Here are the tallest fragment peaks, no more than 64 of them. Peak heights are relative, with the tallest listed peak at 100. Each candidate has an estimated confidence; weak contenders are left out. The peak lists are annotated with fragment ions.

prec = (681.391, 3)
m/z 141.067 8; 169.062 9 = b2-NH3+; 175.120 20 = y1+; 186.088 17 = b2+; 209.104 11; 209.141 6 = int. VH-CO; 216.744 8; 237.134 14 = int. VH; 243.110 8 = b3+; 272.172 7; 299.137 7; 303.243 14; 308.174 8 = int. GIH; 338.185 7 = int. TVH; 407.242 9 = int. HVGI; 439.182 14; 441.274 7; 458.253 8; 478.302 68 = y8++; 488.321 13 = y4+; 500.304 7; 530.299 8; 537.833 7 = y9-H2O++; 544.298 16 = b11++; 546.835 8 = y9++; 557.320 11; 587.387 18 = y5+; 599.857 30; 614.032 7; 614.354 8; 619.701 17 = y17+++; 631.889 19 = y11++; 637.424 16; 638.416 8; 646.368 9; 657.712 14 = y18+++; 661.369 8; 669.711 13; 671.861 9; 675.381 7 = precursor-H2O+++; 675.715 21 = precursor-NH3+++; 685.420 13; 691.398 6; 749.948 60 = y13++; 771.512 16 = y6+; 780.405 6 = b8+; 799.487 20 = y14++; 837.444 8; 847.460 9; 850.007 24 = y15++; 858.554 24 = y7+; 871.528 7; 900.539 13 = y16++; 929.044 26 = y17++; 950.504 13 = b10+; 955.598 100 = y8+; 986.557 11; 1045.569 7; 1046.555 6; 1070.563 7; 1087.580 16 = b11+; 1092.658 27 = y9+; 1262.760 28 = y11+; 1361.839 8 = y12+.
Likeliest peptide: ANGTTVHVGIHPSK(prop)VVITR (probable)
PTMs: propionylation on K14
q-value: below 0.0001
Precursor neutral mass: 2041.151 Da

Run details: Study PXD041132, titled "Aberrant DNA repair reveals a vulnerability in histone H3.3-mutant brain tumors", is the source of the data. organism=Homo sapiens. Sample details: strain: U2OS; material: cells (histone gel bands from total extract). Digestion protease: trypsin. The fragmentation method was HCD, and the measurements were made on Q Exactive HF.